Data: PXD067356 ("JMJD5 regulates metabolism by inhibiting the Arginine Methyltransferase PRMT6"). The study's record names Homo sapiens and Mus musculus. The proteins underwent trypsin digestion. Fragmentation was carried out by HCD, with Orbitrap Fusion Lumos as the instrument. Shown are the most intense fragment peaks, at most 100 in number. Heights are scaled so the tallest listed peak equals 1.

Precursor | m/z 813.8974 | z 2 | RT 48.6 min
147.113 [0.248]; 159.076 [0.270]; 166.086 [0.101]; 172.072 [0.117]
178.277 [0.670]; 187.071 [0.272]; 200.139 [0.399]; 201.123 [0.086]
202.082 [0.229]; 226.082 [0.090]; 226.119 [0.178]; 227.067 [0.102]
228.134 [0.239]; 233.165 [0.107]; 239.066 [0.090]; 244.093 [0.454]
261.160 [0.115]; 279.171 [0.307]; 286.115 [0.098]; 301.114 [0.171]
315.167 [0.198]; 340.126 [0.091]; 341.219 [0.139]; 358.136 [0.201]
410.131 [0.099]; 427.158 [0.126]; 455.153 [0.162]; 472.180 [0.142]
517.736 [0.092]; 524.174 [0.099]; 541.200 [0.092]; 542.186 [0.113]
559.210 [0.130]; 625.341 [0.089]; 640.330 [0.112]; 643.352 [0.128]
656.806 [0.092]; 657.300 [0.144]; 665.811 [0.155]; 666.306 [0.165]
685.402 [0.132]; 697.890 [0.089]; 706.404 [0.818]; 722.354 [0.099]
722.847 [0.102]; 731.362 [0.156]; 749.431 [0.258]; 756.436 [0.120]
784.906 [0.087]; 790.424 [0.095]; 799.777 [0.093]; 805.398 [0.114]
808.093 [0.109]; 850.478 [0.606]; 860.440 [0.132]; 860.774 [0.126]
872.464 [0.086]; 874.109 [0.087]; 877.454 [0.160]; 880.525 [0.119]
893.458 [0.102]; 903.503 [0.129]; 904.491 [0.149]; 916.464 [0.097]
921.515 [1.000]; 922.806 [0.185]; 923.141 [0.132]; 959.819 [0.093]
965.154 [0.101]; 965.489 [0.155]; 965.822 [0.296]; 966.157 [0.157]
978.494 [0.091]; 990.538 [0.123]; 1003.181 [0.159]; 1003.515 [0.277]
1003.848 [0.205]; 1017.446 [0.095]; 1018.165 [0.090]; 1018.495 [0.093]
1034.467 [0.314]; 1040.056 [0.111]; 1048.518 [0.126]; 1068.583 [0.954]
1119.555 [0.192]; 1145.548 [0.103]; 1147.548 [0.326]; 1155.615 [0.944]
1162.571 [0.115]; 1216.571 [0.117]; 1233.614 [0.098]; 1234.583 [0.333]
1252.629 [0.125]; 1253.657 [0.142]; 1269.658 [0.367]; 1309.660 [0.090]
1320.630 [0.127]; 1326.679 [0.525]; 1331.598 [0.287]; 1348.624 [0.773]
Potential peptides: {"DANGNSFATRLSNIF": 0.75, "DANGNSFATRISNIF": 0.25}
These differ only by I and L, which have the same mass.
Observed mass: 1625.780 Da
Peak identities (first sequence): 159.076 [a2]; 166.086 [y1]; 172.072 [internal-NG]; 187.071 [b2]; 200.139 [internal-NI-CO]; 201.123 [internal-LS]; 202.082 [internal-NS]; 228.134 [internal-NI]; 261.160 [y2-H2O]; 279.171 [y2]; 286.115 [internal-NGN]; 301.114 [b3]; 315.167 [internal-LSN]; 340.126 [b4-H2O]; 358.136 [b4]; 455.153 [b5-NH3]; 472.180 [b5]; 517.736 [b10++]; 541.200 [b6-H2O]; 542.186 [b6-NH3]; 559.210 [b6]; 665.811 [b13-H2O++]; 666.306 [b13-NH3++]; 722.354 [b14-H2O++]; 722.847 [b14-NH3++]; 731.362 [b14++]; 749.431 [y6]; 850.478 [y7]; 903.503 [y8-H2O]; 904.491 [y8-NH3]; 921.515 [y8]; 1017.446 [b10-NH3]; 1034.467 [b10]; 1068.583 [y9]; 1119.555 [a11]; 1147.548 [b11]; 1155.615 [y10]; 1216.571 [b12-H2O]; 1234.583 [b12]; 1252.629 [y11-NH3]; 1269.658 [y11]; 1309.660 [y12-NH3]; 1320.630 [a13]; 1326.679 [y12]; 1331.598 [b13-NH3]; 1348.624 [b13]